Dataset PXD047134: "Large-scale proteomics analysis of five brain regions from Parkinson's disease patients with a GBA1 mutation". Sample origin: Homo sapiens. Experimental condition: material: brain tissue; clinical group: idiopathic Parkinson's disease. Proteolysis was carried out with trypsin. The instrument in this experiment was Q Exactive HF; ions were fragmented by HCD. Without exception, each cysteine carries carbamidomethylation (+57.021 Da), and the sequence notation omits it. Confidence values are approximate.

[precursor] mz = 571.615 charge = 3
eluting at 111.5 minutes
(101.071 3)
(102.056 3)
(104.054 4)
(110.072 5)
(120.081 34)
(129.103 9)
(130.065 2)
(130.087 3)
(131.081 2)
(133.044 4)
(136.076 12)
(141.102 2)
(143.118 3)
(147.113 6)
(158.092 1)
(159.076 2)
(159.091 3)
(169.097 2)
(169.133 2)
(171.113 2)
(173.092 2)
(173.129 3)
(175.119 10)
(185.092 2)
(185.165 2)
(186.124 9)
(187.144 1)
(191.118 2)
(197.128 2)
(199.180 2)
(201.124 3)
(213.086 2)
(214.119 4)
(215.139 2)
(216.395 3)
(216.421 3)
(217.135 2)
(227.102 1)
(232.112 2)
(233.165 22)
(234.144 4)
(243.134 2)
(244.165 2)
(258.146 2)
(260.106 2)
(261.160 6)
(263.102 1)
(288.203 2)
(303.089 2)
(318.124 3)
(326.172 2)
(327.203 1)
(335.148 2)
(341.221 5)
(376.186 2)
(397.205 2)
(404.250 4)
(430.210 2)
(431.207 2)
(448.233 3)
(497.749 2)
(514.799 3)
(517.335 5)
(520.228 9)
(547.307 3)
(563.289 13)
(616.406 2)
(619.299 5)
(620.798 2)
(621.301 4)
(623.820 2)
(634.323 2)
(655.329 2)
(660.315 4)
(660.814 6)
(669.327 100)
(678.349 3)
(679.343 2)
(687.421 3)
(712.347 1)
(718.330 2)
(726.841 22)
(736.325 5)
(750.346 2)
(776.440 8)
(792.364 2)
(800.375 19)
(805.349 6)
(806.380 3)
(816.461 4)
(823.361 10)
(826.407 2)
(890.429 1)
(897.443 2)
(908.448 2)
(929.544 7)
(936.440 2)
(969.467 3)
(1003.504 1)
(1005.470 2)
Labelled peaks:
175.119  y1 +R
335.148  y2 +C
448.233  y3 +I
547.307  y4 +V
678.349  y5 +M
969.467  y7 +YQ
563.289  y8++ +R
620.798  y9++ +D
669.327  y10++ +P
726.841  y11++ +D
800.375  y12++ +F
261.160  b2 +IF
376.186  b3 +D
158.092  y1-NH3
318.124  y2-NH3
431.207  y3-NH3
660.315  y10-H2O++
660.814  y10-NH3++
718.330  y11-NH3++
233.165  a2
185.092  internal DP-CO
213.086  internal DP
232.112  internal QM-CO
260.106  internal QM
263.102  internal FD
101.071  imm Q
104.054  imm M
120.081  imm F
133.044  imm C(cam)
136.076  imm Y
Putative IDs: {"IFDPDRYQMVICR": 0.99}
Modifications: only the fixed ones | Elemental formula: C75H117N21O21S2 | Matched intensity: 58% | Bond coverage: 11 of 12 | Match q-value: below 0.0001 | Species: Homo sapiens | Precursor neutral mass: 1711.823 Da